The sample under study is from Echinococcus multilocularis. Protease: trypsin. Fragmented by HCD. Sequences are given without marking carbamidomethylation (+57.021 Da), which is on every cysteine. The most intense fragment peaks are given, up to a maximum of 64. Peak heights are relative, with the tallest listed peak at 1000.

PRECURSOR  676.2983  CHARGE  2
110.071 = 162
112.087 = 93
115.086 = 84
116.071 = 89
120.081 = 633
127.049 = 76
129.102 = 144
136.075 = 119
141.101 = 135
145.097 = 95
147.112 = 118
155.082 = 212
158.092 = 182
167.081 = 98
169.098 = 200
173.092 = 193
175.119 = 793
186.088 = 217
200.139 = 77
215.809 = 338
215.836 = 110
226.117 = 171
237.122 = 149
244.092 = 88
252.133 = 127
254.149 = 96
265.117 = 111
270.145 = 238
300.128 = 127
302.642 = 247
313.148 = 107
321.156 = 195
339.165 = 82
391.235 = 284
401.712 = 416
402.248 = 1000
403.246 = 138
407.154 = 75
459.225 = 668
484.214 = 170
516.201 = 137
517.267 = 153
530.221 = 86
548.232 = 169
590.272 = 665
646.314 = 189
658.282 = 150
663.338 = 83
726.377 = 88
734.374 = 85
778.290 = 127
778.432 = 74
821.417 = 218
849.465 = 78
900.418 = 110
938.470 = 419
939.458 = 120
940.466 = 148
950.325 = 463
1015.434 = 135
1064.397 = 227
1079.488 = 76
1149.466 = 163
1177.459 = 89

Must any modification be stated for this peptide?
No.

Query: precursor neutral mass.
From (m/z − 1.00728) × 2 we get 1350.582 Da.

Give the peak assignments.
175.119: y1+ | 402.248: y4+ | 646.314: y6+ | 401.712: y7++ | 459.225: y8++ | 590.272: y10++ | 1064.397: b10+ | 158.092: y1-NH3+ | 900.418: y8-NH3+ | 1015.434: y9-NH3+ | 516.201: int. DDRE | 112.087: immonium R-NH3 | 120.081: immonium F

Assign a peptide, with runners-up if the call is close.
1. GDFDDREDGGIR [0.99]

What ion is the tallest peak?
m/z 402.248 is assigned as y4+, that is, the last 4 residues (GGIR), charge 1+.

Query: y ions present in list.
y1, y4, y6, y7, y8 and y10.